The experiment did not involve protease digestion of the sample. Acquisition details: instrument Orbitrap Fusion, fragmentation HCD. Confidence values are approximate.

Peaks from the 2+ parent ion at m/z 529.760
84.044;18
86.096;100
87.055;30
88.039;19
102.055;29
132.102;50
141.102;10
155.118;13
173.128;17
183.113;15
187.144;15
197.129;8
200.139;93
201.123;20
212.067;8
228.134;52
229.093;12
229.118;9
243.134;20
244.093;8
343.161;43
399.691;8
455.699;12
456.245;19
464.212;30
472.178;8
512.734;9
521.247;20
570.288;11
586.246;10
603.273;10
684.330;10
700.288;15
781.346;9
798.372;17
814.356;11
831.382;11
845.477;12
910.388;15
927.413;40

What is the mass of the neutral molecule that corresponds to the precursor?
With 1.00728 as the proton mass, (m/z − 1.00728) × 2 = 1057.505 Da.

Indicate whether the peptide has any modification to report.
No modification to report.

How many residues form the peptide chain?
Residue count: 9.

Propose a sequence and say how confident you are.
NIDINNNEL (99%)

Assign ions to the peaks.
y1: 132.102
y5: 603.273
y7: 831.382
b2: 228.134
b3: 343.161
b4: 456.245
b5: 570.288
b6: 684.330
b7: 798.372
b8: 927.413
y2-H2O: 243.134
y5-NH3: 586.246
y7-NH3: 814.356
b7-NH3: 781.346
b8-NH3: 910.388
a1: 87.055
a2: 200.139
prec-NH3^2: 521.247
internal ID-CO: 201.123
internal NN: 229.093
internal ID: 229.118
internal NE: 244.093
internal NNNE: 472.178
imm. E-H2O: 84.044
imm. L/I: 86.096
imm. D: 88.039
imm. E: 102.055

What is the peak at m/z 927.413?
That peak, m/z 927.413, is b8: the first 8 residues (NIDINNNE), charge 1+.

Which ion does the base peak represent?
m/z 86.096 represents imm. L/I, namely the immonium ion of leucine or isoleucine.

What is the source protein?
Outer kinetochore KNL1 complex subunit KNL1 (KNL1, Q8NG31), residues 2257 to 2265.